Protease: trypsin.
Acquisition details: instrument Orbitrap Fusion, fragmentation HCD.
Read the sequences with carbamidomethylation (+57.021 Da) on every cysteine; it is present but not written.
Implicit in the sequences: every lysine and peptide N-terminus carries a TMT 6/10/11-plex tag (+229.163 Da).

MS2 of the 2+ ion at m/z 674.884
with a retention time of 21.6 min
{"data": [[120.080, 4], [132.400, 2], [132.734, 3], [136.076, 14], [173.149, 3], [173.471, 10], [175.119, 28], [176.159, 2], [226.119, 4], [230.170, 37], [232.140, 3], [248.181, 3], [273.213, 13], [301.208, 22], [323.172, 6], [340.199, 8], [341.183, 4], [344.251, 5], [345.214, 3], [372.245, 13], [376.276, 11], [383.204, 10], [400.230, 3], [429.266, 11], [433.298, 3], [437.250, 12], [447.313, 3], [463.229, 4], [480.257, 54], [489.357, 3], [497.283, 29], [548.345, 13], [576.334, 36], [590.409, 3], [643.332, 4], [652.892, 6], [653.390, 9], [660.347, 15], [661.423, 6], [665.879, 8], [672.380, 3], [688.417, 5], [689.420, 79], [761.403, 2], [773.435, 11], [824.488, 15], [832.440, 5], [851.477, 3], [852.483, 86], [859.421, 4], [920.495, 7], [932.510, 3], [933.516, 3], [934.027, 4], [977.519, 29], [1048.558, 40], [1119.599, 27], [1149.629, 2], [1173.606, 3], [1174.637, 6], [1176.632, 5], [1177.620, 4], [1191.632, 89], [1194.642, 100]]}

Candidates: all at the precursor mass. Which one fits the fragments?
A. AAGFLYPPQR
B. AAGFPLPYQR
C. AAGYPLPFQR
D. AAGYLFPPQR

Pick A, AAGFLYPPQR. Ion types: b and y; matched: 15 for A, 10 for B, 8 for C and 11 for D.

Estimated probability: 99%
Peak identities: [(120.080, "imm F"), (136.076, "imm Y"), (175.119, "y1"), (226.119, "int(PQ)"), (230.170, "tag ion"), (273.213, "a1"), (301.208, "b1"), (323.172, "int(PPQ)"), (344.251, "a2"), (372.245, "b2"), (383.204, "y3-NH3"), (400.230, "y3"), (429.266, "b3"), (480.257, "y4-NH3"), (497.283, "y4"), (576.334, "b4"), (660.347, "y5"), (661.423, "a5"), (665.879, "precursor-H2O++"), (689.420, "b5"), (773.435, "y6"), (824.488, "a6"), (852.483, "b6"), (920.495, "y7"), (977.519, "y8"), (1048.558, "y9"), (1174.637, "b9")]